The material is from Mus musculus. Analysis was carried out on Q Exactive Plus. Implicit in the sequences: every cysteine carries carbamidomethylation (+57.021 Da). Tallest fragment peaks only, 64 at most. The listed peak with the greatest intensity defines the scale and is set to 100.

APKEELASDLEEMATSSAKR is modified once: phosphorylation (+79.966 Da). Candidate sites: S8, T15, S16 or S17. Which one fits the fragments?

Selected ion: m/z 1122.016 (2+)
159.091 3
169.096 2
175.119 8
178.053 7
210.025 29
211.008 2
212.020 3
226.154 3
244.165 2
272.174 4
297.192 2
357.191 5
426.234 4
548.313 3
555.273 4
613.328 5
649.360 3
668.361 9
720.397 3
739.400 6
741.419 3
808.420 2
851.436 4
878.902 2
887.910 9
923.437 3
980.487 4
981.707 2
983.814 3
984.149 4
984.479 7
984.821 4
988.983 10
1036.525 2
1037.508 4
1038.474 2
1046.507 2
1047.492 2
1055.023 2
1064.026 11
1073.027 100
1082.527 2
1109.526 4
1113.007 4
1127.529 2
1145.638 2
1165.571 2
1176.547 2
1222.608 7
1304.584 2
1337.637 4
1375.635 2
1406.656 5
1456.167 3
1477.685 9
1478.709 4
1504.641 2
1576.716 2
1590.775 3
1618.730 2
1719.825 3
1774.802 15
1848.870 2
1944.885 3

S8 carries the modification: APKEELAS(ph)DLEEMATSSAKR. Supporting ion data: y9 at 980.487, y10 at 1109.526 and y11 at 1222.608. Fit: S8, not T15. S8, not S16, is consistent with y9 at 980.487, y10 at 1109.526 and y11 at 1222.608. The evidence from y9 at 980.487, y10 at 1109.526 and y11 at 1222.608 fits S8 and not S17.

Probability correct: 0.99
Peak identities: 169.096: b2 | 175.119: y1 | 226.154: internal PK | 297.192: b3 | 426.234: b4 | 548.313: y5 | 555.273: b5 | 649.360: y6 | 668.361: b6 | 720.397: y7 | 739.400: b7 | 808.420: b8-H3PO4 | 851.436: y8 | 923.437: b9-H3PO4 | 980.487: y9 | 988.983: y18-H3PO4++ | 1036.525: b10-H3PO4 | 1037.508: y19-H3PO4++ | 1073.027: p-H3PO4++ | 1109.526: y10 | 1113.007: p-H2O++ | 1165.571: b11-H3PO4 | 1222.608: y11 | 1337.637: y12 | 1406.656: y13-H3PO4 | 1477.685: y14-H3PO4 | 1478.709: y14-H3PO4 isotope | 1504.641: y13 | 1590.775: y15-H3PO4 | 1719.825: y16-H3PO4 | 1848.870: y17-H3PO4